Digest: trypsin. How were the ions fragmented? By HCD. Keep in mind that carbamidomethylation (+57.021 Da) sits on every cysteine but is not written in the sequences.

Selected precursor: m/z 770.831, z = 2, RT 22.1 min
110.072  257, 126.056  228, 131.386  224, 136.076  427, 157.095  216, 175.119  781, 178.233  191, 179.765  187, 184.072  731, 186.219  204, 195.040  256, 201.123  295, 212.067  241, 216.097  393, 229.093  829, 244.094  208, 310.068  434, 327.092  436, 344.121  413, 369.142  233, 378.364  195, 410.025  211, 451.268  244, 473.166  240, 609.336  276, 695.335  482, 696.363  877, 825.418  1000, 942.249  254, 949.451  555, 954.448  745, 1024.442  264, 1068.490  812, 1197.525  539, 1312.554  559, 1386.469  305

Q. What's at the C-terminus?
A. Arginine, i.e. R.

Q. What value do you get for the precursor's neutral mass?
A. 1539.647 Da = 2 × (m/z − 1.00728).

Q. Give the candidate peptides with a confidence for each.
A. NNDENEESSAYLR
Confidence in the match: high, 99%
Other possibilities: none

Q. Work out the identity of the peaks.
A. 825.418 [y7]; 696.363 [y6]; 229.093 [b2]; 1068.490 [y9]; 175.119 [y1]; 954.448 [y8]; 1312.554 [y11]; 1197.525 [y10]; 327.092 [b3-17]; 136.076 [imm(Y)]; 344.121 [b3]; 216.097 [internal EN-28]; 609.336 [y5]; 451.268 [y3]; 212.067 [b2-17]; 473.166 [b4]; 244.094 [internal EN]

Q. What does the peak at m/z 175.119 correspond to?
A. m/z 175.119 represents y1, namely the last residue (R), charge 1+.

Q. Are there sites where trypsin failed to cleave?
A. No missed sites.

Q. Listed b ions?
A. b2, b3 and b4.

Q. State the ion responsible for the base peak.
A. The peak at m/z 825.418 is the ion y7, which here means the last 7 residues (ESSAYLR), charge 1+.